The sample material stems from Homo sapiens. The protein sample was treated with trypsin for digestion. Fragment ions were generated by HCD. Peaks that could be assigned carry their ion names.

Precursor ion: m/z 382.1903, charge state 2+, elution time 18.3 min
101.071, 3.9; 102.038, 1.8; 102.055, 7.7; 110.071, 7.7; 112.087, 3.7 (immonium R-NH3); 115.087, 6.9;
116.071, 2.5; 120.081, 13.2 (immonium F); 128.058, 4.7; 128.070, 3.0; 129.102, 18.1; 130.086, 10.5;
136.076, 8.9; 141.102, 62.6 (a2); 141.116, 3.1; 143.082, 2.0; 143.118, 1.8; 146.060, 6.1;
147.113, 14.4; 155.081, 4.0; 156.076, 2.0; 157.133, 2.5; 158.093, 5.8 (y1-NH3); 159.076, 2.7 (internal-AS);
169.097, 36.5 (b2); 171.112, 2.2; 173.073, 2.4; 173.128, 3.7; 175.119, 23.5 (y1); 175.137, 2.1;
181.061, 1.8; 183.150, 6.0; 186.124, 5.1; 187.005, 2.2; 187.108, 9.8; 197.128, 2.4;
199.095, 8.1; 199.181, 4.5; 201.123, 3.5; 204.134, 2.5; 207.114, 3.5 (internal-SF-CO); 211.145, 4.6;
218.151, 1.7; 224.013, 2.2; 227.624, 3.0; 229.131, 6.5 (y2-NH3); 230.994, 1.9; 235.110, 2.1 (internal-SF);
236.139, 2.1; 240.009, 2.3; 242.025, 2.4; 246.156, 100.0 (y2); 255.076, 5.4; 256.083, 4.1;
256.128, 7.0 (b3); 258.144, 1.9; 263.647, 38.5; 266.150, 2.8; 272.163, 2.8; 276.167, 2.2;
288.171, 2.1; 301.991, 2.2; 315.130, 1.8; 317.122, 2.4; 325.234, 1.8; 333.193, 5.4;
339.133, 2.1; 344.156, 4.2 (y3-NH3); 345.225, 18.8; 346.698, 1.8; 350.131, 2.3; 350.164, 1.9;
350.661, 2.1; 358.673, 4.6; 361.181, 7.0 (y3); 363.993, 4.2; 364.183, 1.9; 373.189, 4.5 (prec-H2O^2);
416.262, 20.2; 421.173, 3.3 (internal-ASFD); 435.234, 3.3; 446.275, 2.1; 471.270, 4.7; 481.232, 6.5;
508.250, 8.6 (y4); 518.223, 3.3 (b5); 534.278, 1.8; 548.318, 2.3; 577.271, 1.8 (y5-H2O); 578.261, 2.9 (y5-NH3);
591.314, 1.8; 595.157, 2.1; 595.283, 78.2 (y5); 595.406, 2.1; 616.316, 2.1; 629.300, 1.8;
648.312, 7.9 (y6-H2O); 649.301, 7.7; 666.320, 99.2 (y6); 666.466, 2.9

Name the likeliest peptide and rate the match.
PASFDAR
Confidence in the match: almost certain, 99%

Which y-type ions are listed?
y1, y2, y3, y4, y5 and y6.